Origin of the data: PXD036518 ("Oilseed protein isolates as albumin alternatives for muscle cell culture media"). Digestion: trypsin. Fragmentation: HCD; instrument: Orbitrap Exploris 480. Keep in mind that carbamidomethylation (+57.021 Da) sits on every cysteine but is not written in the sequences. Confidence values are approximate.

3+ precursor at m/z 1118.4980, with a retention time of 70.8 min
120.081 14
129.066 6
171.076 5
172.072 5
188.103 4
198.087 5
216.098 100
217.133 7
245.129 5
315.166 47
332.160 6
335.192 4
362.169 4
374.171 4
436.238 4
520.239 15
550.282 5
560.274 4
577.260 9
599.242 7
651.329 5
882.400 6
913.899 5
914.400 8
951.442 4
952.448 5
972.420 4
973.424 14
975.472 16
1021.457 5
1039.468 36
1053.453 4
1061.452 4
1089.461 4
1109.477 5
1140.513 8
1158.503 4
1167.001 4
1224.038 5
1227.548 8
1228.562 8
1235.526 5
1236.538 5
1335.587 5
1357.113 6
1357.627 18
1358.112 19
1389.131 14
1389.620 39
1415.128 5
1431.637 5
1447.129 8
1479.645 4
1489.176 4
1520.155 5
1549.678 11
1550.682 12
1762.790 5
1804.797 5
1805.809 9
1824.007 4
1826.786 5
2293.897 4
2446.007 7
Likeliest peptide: TNVFDPFSLDLYDPFEGFSTPSGM[Oxidation]TNTTSK, carrying a sodium ion in place of a proton (+21.982 Da) at an undetermined site (low, 40%)
Observed mass: 3352.472 Da
Fragment annotation:
120.081 14 imm(F)
129.066 6 ?
171.076 5 ?
172.072 5 ?
188.103 4 a2+
198.087 5 b2-H2O+
216.098 100 b2+
217.133 7 int(PF-CO)
245.129 5 int(PF)
315.166 47 b3+
332.160 6 int(PFS)
335.192 4 y3+
362.169 4 int(VFD)
374.171 4 ?
436.238 4 y4+
520.239 15 y10++
550.282 5 y5+
560.274 4 int(PFSLD)
577.260 9 b5+
599.242 7 ?
651.329 5 y6+
882.400 6 ?
913.899 5 y17++
914.400 8 y17++ M+1
951.442 4 ?
952.448 5 ?
972.420 4 ?
973.424 14 ?
975.472 16 y10-CH4SO+
1021.457 5 y10-H2O+
1039.468 36 y10+
1053.453 4 ?
1061.452 4 ?
1089.461 4 ?
1109.477 5 y20++
1140.513 8 y11+
1158.503 4 ?
1167.001 4 y21++
1224.038 5 ?
1227.548 8 y12+
1228.562 8 y12+ M+1
1235.526 5 ?
1236.538 5 ?
1335.587 5 ?
1357.113 6 ?
1357.627 18 ?
1358.112 19 ?
1389.131 14 ?
1389.620 39 ?
1415.128 5 ?
1431.637 5 y14+
1447.129 8 ?
1479.645 4 ?
1489.176 4 ?
1520.155 5 y27++
1549.678 11 ?
1550.682 12 ?
1762.790 5 y17-CH4SO+
1804.797 5 ?
1805.809 9 ?
1824.007 4 ?
1826.786 5 y17+
2293.897 4 ?
2446.007 7 ?